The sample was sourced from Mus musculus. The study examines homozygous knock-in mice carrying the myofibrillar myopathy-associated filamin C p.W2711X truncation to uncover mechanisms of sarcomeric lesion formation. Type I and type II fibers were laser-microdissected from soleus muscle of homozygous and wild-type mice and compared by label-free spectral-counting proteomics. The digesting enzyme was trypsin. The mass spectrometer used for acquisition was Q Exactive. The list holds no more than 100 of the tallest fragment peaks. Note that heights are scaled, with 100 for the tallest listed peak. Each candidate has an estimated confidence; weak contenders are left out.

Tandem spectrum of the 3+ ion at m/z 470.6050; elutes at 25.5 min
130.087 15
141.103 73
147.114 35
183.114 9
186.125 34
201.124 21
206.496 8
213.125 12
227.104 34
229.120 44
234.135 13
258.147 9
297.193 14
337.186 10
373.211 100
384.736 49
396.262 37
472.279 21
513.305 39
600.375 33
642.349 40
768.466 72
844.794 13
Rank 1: (cam)-KVEVEPAKVPEK
Assignment confidence: 70%
Competing matches: K(cam)VEVEPAKVPEK (prob. 15%)
The peaks do not settle the modification site.
From protein: Titin (Ttn, A2ASS6) | Neutral mass: 1408.793 Da
Fragment matches, taking the likeliest candidate: 130.09 -> y1-NH3; 147.11 -> y1; 186.13 -> b1; 201.12 -> int. VE-CO; 227.10 -> int. EP; 229.12 -> int. VE; 258.15 -> y2-H2O; 297.19 -> int. PAK; 373.21 -> y3; 384.74 -> y7²⁺; 396.26 -> int. PAKV; 472.28 -> y4; 513.31 -> b4; 600.38 -> y5; 642.35 -> b5; 768.47 -> y7